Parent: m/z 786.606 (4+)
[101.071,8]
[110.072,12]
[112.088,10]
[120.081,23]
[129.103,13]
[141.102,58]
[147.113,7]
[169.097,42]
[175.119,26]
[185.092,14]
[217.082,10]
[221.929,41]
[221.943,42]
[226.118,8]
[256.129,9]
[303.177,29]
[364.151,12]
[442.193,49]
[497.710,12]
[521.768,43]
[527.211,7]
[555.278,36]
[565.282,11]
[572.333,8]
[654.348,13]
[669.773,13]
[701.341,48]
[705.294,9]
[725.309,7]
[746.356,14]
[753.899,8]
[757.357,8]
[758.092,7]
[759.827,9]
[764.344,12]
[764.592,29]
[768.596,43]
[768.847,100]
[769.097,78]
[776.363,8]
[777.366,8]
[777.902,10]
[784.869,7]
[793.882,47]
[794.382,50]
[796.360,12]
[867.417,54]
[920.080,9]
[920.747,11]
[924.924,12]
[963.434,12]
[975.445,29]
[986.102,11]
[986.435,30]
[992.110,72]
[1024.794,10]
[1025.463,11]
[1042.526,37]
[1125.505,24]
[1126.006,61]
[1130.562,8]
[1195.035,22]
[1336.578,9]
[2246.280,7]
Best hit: APSEEELHGDQTDFGQGSQSPQKQEEQR selected as M+1
Conf.: very likely
Modifications: none; Molecular formula: C128H196N40O53; Calculated monoisotopic mass: 3141.3871 Da; Matched intensity: 67%; Bonds covered: 15 of 27; Species: Homo sapiens; Precursor neutral mass: 3142.395 Da (M+1 peak); Order taken from the database: E5-L7, G9-Q11, G15-Q16, G17-Q19, P21-E26
Fragment matches:
[101.071,8] "imm Q"
[110.072,12] "imm H"
[112.088,10] "imm R-NH3"
[120.081,23] "imm F"
[129.103,13] "?"
[141.102,58] "a2"
[147.113,7] "?"
[169.097,42] "b2"
[175.119,26] "y1"
[185.092,14] "PS internal"
[217.082,10] "SE internal"
[221.929,41] "?"
[221.943,42] "?"
[226.118,8] "PQ internal"
[256.129,9] "b3"
[303.177,29] "y2"
[364.151,12] "TDF internal"
[442.193,49] "?"
[497.710,12] "?"
[521.768,43] "y8^2"
[527.211,7] "?"
[555.278,36] "?"
[565.282,11] "y9^2"
[572.333,8] "?"
[654.348,13] "?"
[669.773,13] "?"
[701.341,48] "y12^2"
[705.294,9] "b13^2"
[725.309,7] "?"
[746.356,14] "?"
[753.899,8] "?"
[757.357,8] "?"
[758.092,7] "?"
[759.827,9] "?"
[764.344,12] "?"
[764.592,29] "?"
[768.596,43] "y27^4"
[768.847,100] "y27^4 13C"
[769.097,78] "y27^4 13C2"
[776.363,8] "?"
[777.366,8] "?"
[777.902,10] "?"
[784.869,7] "y14-H2O^2"
[793.882,47] "y14^2"
[794.382,50] "y14^2 13C"
[796.360,12] "y21^3"
[867.417,54] "y15^2"
[920.080,9] "y24^3"
[920.747,11] "?"
[924.924,12] "y16^2"
[963.434,12] "?"
[975.445,29] "y17^2"
[986.102,11] "?"
[986.435,30] "?"
[992.110,72] "y26^3"
[1024.794,10] "?"
[1025.463,11] "?"
[1042.526,37] "y8"
[1125.505,24] "y20^2"
[1126.006,61] "y20^2 13C"
[1130.562,8] "?"
[1195.035,22] "?"
[1336.578,9] "?"
[2246.280,7] "?"

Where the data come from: The origin of the sample is Homo sapiens. Recorded for this sample: material: bladder tissue; method: LC-MS/MS, Q Exactive HF. Cleavage enzyme: trypsin. Acquired with HCD fragmentation.